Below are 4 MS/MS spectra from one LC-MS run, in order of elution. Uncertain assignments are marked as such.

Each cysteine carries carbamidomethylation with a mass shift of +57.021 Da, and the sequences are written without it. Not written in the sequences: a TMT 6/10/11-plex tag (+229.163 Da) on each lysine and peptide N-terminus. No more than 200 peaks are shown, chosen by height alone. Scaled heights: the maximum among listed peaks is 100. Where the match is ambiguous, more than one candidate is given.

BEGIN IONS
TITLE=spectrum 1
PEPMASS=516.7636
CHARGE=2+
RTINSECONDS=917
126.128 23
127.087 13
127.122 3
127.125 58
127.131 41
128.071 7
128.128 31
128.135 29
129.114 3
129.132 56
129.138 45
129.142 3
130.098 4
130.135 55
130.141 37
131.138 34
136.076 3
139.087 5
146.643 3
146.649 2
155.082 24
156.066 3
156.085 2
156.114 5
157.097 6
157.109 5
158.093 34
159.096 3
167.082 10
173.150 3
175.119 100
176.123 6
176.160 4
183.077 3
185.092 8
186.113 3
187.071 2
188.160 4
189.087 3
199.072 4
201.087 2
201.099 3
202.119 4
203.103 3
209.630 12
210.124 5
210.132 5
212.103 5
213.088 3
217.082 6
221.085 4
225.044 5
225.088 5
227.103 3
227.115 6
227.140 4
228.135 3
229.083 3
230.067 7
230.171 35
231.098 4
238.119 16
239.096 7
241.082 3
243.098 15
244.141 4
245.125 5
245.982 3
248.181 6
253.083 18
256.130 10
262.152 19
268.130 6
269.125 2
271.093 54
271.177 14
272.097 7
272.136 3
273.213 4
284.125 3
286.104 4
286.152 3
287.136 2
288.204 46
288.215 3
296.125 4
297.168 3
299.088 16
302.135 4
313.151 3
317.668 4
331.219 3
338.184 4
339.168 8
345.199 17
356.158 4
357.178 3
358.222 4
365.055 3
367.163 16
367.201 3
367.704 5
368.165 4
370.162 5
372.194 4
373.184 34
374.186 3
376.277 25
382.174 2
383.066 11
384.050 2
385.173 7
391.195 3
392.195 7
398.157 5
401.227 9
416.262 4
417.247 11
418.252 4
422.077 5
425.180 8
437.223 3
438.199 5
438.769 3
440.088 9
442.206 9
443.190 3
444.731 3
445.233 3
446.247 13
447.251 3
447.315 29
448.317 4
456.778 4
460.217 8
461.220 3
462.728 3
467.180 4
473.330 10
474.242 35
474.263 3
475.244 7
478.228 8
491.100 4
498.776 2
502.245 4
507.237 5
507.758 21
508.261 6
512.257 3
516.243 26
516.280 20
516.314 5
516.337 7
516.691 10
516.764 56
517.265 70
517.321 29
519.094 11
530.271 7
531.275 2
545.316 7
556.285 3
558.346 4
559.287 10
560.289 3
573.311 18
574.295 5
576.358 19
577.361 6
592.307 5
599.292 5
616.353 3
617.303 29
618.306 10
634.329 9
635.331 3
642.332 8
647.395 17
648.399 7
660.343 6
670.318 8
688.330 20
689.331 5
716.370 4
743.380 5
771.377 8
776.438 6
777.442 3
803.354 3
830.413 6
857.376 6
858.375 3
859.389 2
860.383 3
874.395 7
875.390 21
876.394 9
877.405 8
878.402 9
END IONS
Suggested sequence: DEVSE(-h2o)SR
Match confidence: 70%
Runners-up: DEVSES(-h2o)R, 15%
Neutral mass: 1031.513 Da
Fragment matches (first sequence): 126.128 is reporter ion; 127.122 is reporter ion; 127.125 is reporter ion; 127.131 is reporter ion; 128.128 is reporter ion; 128.135 is reporter ion; 129.114 is imm(R); 129.132 is reporter ion; 129.138 is reporter ion; 129.142 is reporter ion; 130.135 is reporter ion; 130.141 is reporter ion; 131.138 is reporter ion; 157.109 is y1-H2O; 158.093 is y1-NH3; 159.096 is y1-NH3 isotope; 175.119 is y1; 176.123 is y1 isotope; 230.171 is intact tag; 244.141 is y2-H2O; 245.125 is y2-NH3; 262.152 is y2; 286.104 is internal-SE(-h2o)S; 345.199 is b1; 356.158 is y3-NH3; 373.184 is y3; 374.186 is y3 isotope; 385.173 is internal-VSE(-h2o)S; 442.206 is y4-H2O; 443.190 is y4-NH3; 446.247 is a2; 447.251 is a2 isotope; 460.217 is y4; 461.220 is y4 isotope; 474.242 is b2; 475.244 is b2 isotope; 507.758 is precursor-H2O++; 508.261 is precursor-H2O++ isotope; 516.764 is precursor++; 517.265 is precursor++ isotope; 545.316 is a3; 559.287 is y5; 560.289 is y5 isotope; 573.311 is b3; 642.332 is b4-H2O; 660.343 is b4; 670.318 is y6-H2O; 688.330 is y6; 689.331 is y6 isotope; 743.380 is a5; 771.377 is b5

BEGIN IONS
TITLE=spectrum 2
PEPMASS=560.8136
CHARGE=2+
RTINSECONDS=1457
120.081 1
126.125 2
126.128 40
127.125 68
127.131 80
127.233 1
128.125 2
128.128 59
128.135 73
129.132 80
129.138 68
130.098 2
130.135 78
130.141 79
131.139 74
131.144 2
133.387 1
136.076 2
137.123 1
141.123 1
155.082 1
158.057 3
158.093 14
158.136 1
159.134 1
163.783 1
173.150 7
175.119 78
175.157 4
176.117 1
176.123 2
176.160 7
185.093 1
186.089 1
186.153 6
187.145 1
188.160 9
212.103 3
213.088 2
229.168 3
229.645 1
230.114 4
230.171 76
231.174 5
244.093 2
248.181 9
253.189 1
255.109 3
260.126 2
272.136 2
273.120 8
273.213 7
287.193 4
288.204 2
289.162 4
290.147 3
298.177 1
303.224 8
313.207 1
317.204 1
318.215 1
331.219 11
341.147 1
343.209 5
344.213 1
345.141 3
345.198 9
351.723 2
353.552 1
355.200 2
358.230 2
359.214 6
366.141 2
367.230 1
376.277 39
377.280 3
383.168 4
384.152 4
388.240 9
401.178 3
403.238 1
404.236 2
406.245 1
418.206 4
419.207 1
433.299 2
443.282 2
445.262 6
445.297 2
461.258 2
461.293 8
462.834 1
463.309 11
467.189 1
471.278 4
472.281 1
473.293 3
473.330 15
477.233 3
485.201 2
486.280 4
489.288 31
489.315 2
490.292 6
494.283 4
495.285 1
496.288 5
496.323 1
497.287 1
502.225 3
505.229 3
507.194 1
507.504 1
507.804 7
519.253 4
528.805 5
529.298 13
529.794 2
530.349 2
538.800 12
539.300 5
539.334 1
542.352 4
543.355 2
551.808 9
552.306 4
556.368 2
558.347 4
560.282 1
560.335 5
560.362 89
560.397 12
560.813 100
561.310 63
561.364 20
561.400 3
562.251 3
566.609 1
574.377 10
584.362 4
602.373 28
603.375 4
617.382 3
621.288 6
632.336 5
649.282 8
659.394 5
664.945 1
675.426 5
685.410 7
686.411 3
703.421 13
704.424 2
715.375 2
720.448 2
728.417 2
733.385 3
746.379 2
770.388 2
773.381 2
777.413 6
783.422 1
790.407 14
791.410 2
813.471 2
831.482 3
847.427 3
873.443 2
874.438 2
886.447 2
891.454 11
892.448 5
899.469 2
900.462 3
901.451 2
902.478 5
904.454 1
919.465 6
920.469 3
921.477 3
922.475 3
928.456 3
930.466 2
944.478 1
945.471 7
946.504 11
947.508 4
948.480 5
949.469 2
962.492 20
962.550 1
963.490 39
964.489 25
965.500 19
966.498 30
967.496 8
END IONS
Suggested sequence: TGTLTQN(deam)R
Match confidence: 99%
Runners-up: -
Calculated mass: 1119.6087 Da | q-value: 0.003 | Neutral mass: 1119.613 Da
Fragment matches: 126.125 is reporter ion; 126.128 is reporter ion; 127.125 is reporter ion; 127.131 is reporter ion; 128.125 is reporter ion; 128.128 is reporter ion; 128.135 is reporter ion; 129.132 is reporter ion; 129.138 is reporter ion; 130.135 is reporter ion; 130.141 is reporter ion; 131.139 is reporter ion; 131.144 is reporter ion; 158.093 is y1-NH3; 175.119 is y1; 176.123 is y1 isotope; 230.171 is intact tag; 231.174 is intact tag isotope; 272.136 is y2-H2O; 273.120 is y2-NH3; 290.147 is y2; 303.224 is a1; 331.219 is b1; 345.141 is internal-TQN(deam); 388.240 is b2; 401.178 is y3-NH3; 418.206 is y3; 419.207 is y3 isotope; 461.293 is a3; 471.278 is b3-H2O; 472.281 is b3-H2O isotope; 489.288 is b3; 490.292 is b3 isotope; 502.225 is y4-NH3; 519.253 is y4; 551.808 is precursor-H2O++; 552.306 is precursor-H2O++ isotope; 560.813 is precursor++; 561.310 is precursor++ isotope; 574.377 is a4; 584.362 is b4-H2O; 602.373 is b4; 603.375 is b4 isotope; 632.336 is y5; 675.426 is a5; 685.410 is b5-H2O; 686.411 is b5-H2O isotope; 703.421 is b5; 704.424 is b5 isotope; 715.375 is y6-H2O; 733.385 is y6; 773.381 is y7-NH3; 790.407 is y7; 791.410 is y7 isotope; 813.471 is b6-H2O; 831.482 is b6; 946.504 is b7; 947.508 is b7 isotope

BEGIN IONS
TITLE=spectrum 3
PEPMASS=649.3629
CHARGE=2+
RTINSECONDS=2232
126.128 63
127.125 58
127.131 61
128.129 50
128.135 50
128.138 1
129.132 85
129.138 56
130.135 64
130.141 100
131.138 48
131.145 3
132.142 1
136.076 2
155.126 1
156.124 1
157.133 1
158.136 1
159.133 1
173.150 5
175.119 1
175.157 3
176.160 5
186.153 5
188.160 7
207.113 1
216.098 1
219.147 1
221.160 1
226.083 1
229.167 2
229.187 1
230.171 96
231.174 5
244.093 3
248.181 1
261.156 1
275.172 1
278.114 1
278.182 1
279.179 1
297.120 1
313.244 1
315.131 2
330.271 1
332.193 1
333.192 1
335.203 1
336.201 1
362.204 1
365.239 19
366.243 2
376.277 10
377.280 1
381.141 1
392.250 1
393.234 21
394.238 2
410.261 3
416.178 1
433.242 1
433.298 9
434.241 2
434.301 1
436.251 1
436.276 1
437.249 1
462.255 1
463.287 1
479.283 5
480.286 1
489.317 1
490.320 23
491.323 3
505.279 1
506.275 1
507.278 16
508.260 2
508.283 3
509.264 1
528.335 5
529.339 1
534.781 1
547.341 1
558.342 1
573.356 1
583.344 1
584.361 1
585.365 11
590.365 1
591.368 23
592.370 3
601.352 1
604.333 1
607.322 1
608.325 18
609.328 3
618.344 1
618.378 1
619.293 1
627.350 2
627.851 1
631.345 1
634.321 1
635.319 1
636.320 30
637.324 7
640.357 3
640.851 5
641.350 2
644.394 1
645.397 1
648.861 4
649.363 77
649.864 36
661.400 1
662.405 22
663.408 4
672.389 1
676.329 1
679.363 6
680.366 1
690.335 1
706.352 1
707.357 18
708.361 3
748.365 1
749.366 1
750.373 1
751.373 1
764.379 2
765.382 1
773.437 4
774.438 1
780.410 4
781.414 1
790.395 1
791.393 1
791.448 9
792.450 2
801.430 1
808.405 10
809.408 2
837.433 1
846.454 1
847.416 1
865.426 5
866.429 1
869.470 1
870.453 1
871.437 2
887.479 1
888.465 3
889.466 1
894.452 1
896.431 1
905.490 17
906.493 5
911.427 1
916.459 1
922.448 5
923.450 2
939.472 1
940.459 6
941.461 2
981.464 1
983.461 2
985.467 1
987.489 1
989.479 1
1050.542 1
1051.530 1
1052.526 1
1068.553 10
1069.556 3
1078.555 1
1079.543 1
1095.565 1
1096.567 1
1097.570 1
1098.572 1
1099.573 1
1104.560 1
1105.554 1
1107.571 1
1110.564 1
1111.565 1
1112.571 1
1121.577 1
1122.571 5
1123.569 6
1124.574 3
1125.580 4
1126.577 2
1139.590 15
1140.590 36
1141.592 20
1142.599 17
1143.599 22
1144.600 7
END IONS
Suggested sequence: YNEATGGK
Match confidence: 99%
Runners-up: -
Calculated mass: 1296.7080 Da | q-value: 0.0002 | Neutral mass: 1296.711 Da
Fragment matches: 126.128 is reporter ion; 127.125 is reporter ion; 127.131 is reporter ion; 128.129 is reporter ion; 128.135 is reporter ion; 128.138 is reporter ion; 129.132 is reporter ion; 129.138 is reporter ion; 130.135 is reporter ion; 130.141 is reporter ion; 131.138 is reporter ion; 131.145 is reporter ion; 132.142 is reporter ion isotope; 136.076 is imm(Y); 216.098 is internal-TGG; 226.083 is internal-NE-H2O; 230.171 is intact tag; 231.174 is intact tag isotope; 244.093 is internal-NE; 297.120 is internal-NEA-H2O; 315.131 is internal-NEA; 365.239 is a1; 366.243 is a1 isotope; 376.277 is y1; 377.280 is y1 isotope; 393.234 is b1; 394.238 is b1 isotope; 416.178 is internal-NEAT; 433.298 is y2; 434.301 is y2 isotope; 479.283 is a2; 480.286 is a2 isotope; 490.320 is y3; 491.323 is y3 isotope; 507.278 is b2; 508.283 is b2 isotope; 573.356 is y4-H2O; 591.368 is y4; 592.370 is y4 isotope; 608.325 is a3; 609.328 is a3 isotope; 619.293 is b3-NH3; 636.320 is b3; 637.324 is b3 isotope; 640.357 is precursor-H2O++; 640.851 is precursor-NH3++; 641.350 is precursor-NH3++ isotope; 644.394 is y5-H2O; 645.397 is y5-H2O isotope; 649.363 is precursor++; 649.864 is precursor++ isotope; 662.405 is y5; 663.408 is y5 isotope; 679.363 is a4; 680.366 is a4 isotope; 690.335 is b4-NH3; 707.357 is b4; 708.361 is b4 isotope; 773.437 is y6-H2O; 774.438 is y6-H2O isotope; 780.410 is a5; 781.414 is a5 isotope; 790.395 is b5-H2O; 791.393 is b5-H2O isotope; 791.448 is y6; 792.450 is y6 isotope; 808.405 is b5; 809.408 is b5 isotope; 837.433 is a6; 847.416 is b6-H2O; 865.426 is b6; 866.429 is b6 isotope; 887.479 is y7-H2O; 888.465 is y7-NH3; 889.466 is y7-NH3 isotope; 894.452 is a7; 905.490 is y7; 906.493 is y7 isotope; 922.448 is b7; 923.450 is b7 isotope

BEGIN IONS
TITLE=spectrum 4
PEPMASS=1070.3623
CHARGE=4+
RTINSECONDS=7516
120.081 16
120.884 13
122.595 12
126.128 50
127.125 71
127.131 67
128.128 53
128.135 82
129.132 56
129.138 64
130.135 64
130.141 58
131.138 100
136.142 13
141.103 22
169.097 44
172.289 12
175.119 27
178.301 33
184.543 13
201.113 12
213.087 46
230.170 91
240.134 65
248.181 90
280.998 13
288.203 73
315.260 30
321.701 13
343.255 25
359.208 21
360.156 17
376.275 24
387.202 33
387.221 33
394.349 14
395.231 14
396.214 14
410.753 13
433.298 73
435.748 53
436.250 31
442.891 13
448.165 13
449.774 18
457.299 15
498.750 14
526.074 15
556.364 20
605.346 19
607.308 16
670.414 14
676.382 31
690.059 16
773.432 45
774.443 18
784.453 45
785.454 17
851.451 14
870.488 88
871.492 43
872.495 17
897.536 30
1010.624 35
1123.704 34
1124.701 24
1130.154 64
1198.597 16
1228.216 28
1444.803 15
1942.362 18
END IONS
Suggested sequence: LGGVNNILLPQGRPPVFQQPVIFLGADVTHPPAGDGK picked at isotope +1
Match confidence: 55%
Runners-up: LGGVNNILLPQGRPPVFQQ(deam)PVIFLGADVTHPPAGDGK, 15%; LGGVNNILLPQ(deam)GRPPVFQQPVIFLGADVTHPPAGDGK, 10%; LGGVNNILLPQGRPPVFQ(deam)QPVIFLGADVTHPPAGDGK, 10%
Neutral mass: 4277.420 Da (M+1 peak)
Fragment matches (first sequence): 120.081 is imm(F); 126.128 is reporter ion; 127.125 is reporter ion; 127.131 is reporter ion; 128.128 is reporter ion; 128.135 is reporter ion; 129.132 is reporter ion; 129.138 is reporter ion; 130.135 is reporter ion; 130.141 is reporter ion; 131.138 is reporter ion; 230.170 is intact tag; 315.260 is a1; 343.255 is b1; 376.275 is y1; 387.221 is y6++; 433.298 is y2; 435.748 is y7++; 436.250 is y7++ isotope; 457.299 is b3; 556.364 is b4; 605.346 is y4; 670.414 is b5; 676.382 is y5; 773.432 is y6; 774.443 is y6 isotope; 784.453 is b6; 785.454 is b6 isotope; 870.488 is y7; 871.492 is y7 isotope; 872.495 is y7 2nd isotope; 897.536 is b7; 1010.624 is b8; 1123.704 is b9; 1124.701 is b9 isotope

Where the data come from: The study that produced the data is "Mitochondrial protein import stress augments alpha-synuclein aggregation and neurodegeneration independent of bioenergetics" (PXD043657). Origin (species): Mus musculus. Recorded for this sample: material: spinal cord, Triton X-100 insoluble fraction; extract: 0.5% Triton X-100 insoluble fraction. Protease used: trypsin. Data were collected on Orbitrap Fusion Lumos.